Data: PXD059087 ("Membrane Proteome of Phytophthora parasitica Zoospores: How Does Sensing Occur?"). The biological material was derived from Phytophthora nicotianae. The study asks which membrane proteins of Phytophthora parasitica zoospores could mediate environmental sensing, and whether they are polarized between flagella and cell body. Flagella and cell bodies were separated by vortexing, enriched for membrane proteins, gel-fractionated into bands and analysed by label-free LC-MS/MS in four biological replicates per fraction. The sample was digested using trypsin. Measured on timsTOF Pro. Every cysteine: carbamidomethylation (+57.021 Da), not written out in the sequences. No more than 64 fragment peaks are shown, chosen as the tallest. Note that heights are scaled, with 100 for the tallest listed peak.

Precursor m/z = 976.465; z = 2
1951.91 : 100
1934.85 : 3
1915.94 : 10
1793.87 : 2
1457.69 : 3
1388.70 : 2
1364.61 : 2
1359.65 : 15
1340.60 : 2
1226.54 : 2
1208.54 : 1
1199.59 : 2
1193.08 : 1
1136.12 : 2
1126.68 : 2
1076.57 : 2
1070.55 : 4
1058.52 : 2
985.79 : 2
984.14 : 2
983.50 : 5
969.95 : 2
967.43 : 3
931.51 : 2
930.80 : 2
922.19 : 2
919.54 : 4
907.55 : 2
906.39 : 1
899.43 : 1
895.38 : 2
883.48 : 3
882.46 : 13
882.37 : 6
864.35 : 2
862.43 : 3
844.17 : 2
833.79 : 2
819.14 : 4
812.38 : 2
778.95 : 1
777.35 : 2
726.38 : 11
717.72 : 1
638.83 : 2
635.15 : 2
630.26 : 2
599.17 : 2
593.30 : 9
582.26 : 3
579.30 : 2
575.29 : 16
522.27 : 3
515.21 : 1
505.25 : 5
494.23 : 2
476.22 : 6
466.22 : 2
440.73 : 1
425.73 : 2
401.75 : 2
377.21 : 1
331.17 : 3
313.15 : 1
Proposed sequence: ASATYVCESTGVFTTTEK (prob. 90%)
Modifications: only the fixed ones; Elemental formula: C83H130N20O32S; Calculated mass: 1950.8881 Da; Matched intensity: 61%; Cleavages seen: 9 of 17; Residues the ladder does not order: A1-Y5, G11-V12, T16-K18
Annotated peaks: {"313.15": "b4-18", "377.21": "y3", "476.22": "b5-18", "494.23": "b5", "575.29": "b6-18", "579.30": "y5", "593.30": "b6", "726.38": "y6", "864.35": "b8-18", "882.37": "b8", "882.46": "y8", "967.43": "p-18(2+)", "983.50": "y9", "1070.55": "y10", "1199.59": "y11", "1208.54": "b12-18", "1226.54": "b12", "1951.91": "p"}